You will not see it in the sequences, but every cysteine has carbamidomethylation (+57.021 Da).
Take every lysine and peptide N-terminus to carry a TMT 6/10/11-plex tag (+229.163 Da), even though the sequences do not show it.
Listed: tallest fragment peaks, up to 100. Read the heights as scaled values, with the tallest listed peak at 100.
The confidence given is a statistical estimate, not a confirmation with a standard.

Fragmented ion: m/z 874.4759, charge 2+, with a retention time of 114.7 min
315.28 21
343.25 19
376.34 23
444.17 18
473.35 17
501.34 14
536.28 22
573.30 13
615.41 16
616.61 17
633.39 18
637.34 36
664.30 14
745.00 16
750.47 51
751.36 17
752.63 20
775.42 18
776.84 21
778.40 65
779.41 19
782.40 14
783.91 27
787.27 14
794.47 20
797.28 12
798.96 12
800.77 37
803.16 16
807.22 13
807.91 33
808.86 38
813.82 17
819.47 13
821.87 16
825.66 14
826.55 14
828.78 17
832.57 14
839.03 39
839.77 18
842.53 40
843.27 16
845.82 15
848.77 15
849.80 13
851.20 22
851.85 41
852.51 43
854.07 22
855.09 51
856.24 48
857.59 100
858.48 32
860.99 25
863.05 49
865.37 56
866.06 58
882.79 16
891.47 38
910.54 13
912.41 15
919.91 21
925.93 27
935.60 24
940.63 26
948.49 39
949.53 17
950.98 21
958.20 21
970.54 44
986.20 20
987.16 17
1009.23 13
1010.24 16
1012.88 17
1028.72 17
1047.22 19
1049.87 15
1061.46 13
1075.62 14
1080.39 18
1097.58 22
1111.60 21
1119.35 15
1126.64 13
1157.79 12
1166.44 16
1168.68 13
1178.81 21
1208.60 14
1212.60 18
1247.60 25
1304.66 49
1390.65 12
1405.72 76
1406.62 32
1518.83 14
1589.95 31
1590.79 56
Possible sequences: {"ITGNYLGYTCK": "99%"}
Calculated monoisotopic mass: 1746.9380 Da
Mass error: -0.5 ppm
Explained intensity: 34%
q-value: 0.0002
Protein: KN motif and ankyrin repeat domain-containing protein 1 (KANK1, Q14678)
Residues: 898-908
Neutral mass: 1746.937 Da
Residues whose order the peaks leave open: none
Annotation: 315.28 -> a1, 343.25 -> b1, 376.34 -> y1, 444.17 -> b2, 473.35 -> a3, 501.34 -> b3, 536.28 -> y2, 615.41 -> b4, 637.34 -> y3, 778.40 -> b5, 779.41 -> b5 isotope, 782.40 -> y4-18, 857.59 -> y5, 858.48 -> y5 isotope, 865.37 -> precursor-18(2+), 891.47 -> b6, 948.49 -> b7, 949.53 -> b7 isotope, 970.54 -> y6, 1111.60 -> b8, 1212.60 -> b9, 1247.60 -> y8, 1304.66 -> y9, 1405.72 -> y10, 1406.62 -> y10 isotope

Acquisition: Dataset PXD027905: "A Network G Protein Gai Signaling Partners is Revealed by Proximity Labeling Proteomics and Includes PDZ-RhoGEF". Sample source (organism): Homo sapiens. The proteins were cleaved with trypsin. How were the spectra acquired? On Orbitrap Fusion, using CID. Expect fragment mass errors of up to 0.5 m/z.